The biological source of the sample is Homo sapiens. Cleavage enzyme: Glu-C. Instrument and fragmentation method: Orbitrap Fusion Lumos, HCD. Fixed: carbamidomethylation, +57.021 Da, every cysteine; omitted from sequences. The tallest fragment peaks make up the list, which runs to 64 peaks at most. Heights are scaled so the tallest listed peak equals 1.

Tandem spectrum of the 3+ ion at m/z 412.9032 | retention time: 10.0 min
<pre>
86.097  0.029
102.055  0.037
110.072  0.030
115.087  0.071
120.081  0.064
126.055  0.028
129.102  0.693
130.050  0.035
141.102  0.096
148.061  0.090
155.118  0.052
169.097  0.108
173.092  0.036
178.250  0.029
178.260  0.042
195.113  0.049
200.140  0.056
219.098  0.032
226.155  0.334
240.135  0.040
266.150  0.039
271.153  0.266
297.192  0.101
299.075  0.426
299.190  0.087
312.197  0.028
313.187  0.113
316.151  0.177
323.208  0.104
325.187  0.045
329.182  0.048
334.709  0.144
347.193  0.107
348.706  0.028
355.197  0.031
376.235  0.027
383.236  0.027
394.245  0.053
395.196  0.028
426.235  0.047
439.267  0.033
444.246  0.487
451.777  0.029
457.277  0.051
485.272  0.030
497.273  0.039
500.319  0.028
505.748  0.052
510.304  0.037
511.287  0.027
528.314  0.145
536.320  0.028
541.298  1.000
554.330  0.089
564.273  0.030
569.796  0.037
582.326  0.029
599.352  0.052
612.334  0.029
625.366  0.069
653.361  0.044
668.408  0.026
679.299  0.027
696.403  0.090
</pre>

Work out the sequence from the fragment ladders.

The 3+ precursor ion, m/z 412.9032, has neutral mass 1235.688 Da.

Beginning at water plus a proton (19.018), read the y ions from the C-terminus:
y1 148.061: +129.043 = E
y2 219.098: +71.037 = A
y3 347.193: +128.095 = K
y4 444.246: +97.053 = P
y5 541.298: +97.052 = P
y6 612.334: +71.036 = A
Going from the last y ion to the whole peptide (MH+): 624.36 = unidentified residues

In the b series, reading runs from the N-terminus and begins at a proton (1.007):
b2 200.140: +199.133 = possibly A + K
b4 457.277: +257.137 = possibly E + K, or R + T
b5 528.314: +71.037 = A
b6 625.366: +97.052 = P
b7 696.403: +71.037 = A

Combined: {199.133}{257.137}APAPPKAE. These steps give only the mass of each gap.

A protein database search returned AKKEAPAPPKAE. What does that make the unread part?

Gap 199.133 -> AK (199.132)
Gap 257.137 -> KE (257.138)
Total: 1235.687 Da calculated, 1235.688 Da from the precursor.

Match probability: 0.99
Peak annotations: 102.055 = E immonium, 130.050 = y1-H2O+, 141.102 = internal AP-CO, 148.061 = y1+, 169.097 = internal AP, 195.113 = internal PP, 200.140 = b2+, 219.098 = y2+, 226.155 = internal PK, 240.135 = internal APA, 266.150 = internal PAP, 271.153 = y5++, 297.192 = internal PKA, 313.187 = b6++, 323.208 = internal PPK, 329.182 = y3-H2O+, 347.193 = y3+, 348.706 = b7++, 355.197 = y7++, 394.245 = internal APPK, 426.235 = y4-H2O+, 439.267 = b4-H2O+, 444.246 = y4+, 457.277 = b4+, 500.319 = a5+, 510.304 = b5-H2O+, 511.287 = b5-NH3+, 528.314 = b5+, 536.320 = b11-H2O++, 541.298 = y5+, 612.334 = y6+, 625.366 = b6+, 668.408 = a7+, 696.403 = b7+